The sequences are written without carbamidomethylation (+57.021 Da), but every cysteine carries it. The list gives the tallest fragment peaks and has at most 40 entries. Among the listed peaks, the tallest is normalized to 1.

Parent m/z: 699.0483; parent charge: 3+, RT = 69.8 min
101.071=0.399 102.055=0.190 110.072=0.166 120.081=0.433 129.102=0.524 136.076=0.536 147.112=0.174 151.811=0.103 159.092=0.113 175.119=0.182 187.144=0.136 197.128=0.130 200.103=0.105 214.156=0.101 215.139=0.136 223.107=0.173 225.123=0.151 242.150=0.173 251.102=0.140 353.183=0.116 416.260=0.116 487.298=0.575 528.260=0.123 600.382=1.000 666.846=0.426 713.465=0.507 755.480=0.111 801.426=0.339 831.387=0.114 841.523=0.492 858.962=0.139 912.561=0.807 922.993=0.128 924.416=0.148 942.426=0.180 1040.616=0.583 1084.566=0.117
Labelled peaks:
175.119,y1+ +R
416.260,y3+ +LQ
487.298,y4+ +A
600.382,y5+ +L
713.465,y6+ +I
841.523,y7+ +Q
912.561,y8+ +A
1040.616,y9+ +Q
242.150,b2+ +QL
942.426,b8+
225.123,b2-NH3+
353.183,b3-H2O+
924.416,b8-H2O+
101.071,a1+
214.156,a2+
200.103,internal QA
102.055,imm(E)
Peptide call: QLETQNNNLQAQILALQR
ID confidence: almost certain, 99%
Molecular formula: C88H151N29O30
Error: +2.3 ppm
Intensity explained: 58%
Precursor neutral mass: 2094.123 Da
Order taken from the database: Q1-L2, E3-N8, L16-Q17

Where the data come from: The analysed material came from Mus musculus. Enzymatic digestion was performed using trypsin. Which instrument? Q Exactive HF.